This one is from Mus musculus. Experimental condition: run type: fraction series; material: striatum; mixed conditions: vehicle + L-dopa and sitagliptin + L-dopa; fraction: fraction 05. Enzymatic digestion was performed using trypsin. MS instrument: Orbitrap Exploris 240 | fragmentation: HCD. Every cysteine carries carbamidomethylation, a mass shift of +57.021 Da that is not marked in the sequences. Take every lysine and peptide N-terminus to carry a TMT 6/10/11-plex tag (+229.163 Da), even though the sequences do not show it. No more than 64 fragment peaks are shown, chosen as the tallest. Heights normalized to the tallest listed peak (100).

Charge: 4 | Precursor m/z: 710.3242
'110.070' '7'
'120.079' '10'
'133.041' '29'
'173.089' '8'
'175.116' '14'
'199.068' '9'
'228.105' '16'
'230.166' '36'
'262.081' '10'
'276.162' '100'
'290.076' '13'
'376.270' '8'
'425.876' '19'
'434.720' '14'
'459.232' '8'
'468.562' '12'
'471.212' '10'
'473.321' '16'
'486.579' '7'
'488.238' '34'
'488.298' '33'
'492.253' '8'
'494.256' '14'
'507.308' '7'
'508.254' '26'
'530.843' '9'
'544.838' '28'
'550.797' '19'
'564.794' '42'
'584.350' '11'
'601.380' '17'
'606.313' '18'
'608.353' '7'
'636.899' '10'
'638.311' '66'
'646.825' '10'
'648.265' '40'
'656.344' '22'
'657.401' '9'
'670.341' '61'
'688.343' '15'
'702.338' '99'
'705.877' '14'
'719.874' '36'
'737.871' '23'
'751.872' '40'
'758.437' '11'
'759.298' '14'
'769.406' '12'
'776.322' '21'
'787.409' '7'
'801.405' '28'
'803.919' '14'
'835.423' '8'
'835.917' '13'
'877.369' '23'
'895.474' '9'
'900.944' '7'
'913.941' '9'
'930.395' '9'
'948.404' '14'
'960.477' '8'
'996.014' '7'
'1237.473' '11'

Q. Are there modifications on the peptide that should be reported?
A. Yes. Modification entry: oxidation on M8.

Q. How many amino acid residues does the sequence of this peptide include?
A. 21 residues in total.

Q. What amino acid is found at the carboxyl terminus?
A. Arginine [R].

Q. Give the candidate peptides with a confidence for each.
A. ESERHFIM[+15.9949]QVVCEATQCPDTR (0.99)

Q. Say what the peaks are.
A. {"y2": 276.16, "b9^2": 702.34, "b8^2": 638.31, "b7^2": 564.79, "b10^2": 751.87, "y5": 648.27, "whole tag": 230.17, "y4": 488.24, "immonium C(cam)": 133.04, "b11^2": 801.41, "b6^2": 508.25, "y7": 877.37, "y6": 776.32, "b8^3": 425.88, "y1": 175.12, "y6-NH3": 759.30, "b5^2": 434.72, "y8": 948.40, "int CE": 290.08, "b9^3": 468.56, "y10": 1237.47, "int CE-CO": 262.08, "immonium F": 120.08, "y4-NH3": 471.21, "y8-H2O": 930.40, "int AT": 173.09, "immonium H": 110.07}